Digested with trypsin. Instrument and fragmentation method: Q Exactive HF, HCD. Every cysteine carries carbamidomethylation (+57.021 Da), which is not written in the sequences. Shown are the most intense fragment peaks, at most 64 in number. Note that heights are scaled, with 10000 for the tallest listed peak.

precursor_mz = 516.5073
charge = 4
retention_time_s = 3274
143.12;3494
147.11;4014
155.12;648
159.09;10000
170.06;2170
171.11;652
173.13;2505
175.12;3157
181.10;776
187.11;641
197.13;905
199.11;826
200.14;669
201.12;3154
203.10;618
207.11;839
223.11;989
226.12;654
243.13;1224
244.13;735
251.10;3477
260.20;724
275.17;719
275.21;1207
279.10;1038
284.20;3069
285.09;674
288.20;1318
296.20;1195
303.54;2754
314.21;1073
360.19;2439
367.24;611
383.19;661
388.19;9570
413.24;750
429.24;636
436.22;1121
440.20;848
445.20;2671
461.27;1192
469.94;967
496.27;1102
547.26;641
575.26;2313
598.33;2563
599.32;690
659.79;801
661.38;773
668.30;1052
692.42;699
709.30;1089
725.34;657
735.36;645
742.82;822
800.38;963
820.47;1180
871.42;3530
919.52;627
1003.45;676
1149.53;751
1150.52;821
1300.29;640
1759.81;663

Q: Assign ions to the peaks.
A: {"y1 +K": 147.11, "y2 +K": 275.21, "y4 +GE": 461.27, "y5 +H": 598.33, "y8 +ASD": 871.42, "y8++": 436.22, "y10++ +DY": 575.26, "y11++ +W": 668.30, "b2 +IG": 171.11, "b3 +I": 284.20, "y11-NH3++": 659.79, "a2": 143.12, "GIIE internal": 413.24, "imm(W)": 159.09}

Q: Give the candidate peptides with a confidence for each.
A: IGIIETTWDYASDHGEKK
How sure: 99%
Runners-up: nothing close

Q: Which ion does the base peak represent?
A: The peak at m/z 159.09 comes from imm(W), that is, the immonium ion of tryptophan.